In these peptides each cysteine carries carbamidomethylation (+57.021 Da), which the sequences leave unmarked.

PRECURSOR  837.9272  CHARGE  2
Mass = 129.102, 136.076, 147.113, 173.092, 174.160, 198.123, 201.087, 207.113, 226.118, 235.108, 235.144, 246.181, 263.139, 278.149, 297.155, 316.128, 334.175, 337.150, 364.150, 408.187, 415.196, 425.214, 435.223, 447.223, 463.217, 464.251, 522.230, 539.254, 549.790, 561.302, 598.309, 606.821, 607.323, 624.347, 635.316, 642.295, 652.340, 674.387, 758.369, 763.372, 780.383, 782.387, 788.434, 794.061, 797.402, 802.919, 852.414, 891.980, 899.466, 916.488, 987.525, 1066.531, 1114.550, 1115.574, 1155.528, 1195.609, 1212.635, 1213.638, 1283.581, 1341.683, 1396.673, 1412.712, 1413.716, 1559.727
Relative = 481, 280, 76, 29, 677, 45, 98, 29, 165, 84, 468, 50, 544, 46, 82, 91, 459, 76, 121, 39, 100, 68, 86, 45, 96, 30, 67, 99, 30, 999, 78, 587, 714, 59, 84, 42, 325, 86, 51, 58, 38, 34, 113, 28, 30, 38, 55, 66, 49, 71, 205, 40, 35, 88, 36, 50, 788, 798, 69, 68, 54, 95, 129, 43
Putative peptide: VYAEPQAQNIPW(+31.99)VK (strong, 90%)
Modifications: dioxidation on W12 | Chemical formula: C77H115N19O23 | Intensity explained: 83% | Protein match: Glyceraldehyde-3-phosphate dehydrogenase (gap, A0A241RMA5) | Residues: 78-91 | Order not fixed by the main ion series: V1-Y2
Matched peaks:
* 147.113 = y1+
* 246.181 = y2+
* 464.251 = y3+
* 561.302 = y4+
* 674.387 = y5+
* 788.434 = y6+
* 916.488 = y7+
* 987.525 = y8+
* 1115.574 = y9+
* 1212.635 = y10+
* 606.821 = y10++
* 1341.683 = y11+
* 1412.712 = y12+
* 263.139 = b2+
* 334.175 = b3+
* 463.217 = b4+
* 1114.550 = b10+
* 129.102 = y1-H2O+
* 447.223 = y3-NH3+
* 899.466 = y7-NH3+
* 1195.609 = y10-NH3+
* 598.309 = y10-NH3++
* 235.144 = a2+
* 435.223 = a4+
* 173.092 = int(AE-CO)
* 198.123 = int(PQ-CO)
* 201.087 = int(AE)
* 207.113 = int(YA-CO)
* 226.118 = int(PQ)
* 235.108 = int(YA)
* 297.155 = int(PQA)
* 316.128 = int(PW(+31.99))
* 364.150 = int(YAE)
* 415.196 = int(PW(+31.99)V)
* 425.214 = int(PQAQ)
* 539.254 = int(PQAQN)
* 652.340 = int(PQAQNI)
* 136.076 = imm(Y)
* 607.323 = y10++ iso1
* 1213.638 = y10+ iso1
* 1413.716 = y12+ iso1

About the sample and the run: Experimental condition: organism: Lactiplantibacillus plantarum; strain: PCM 2675; material: extracellular vesicles; medium: MRS agar. Protein cleavage by trypsin. Instrument for these spectra: Q Exactive HF.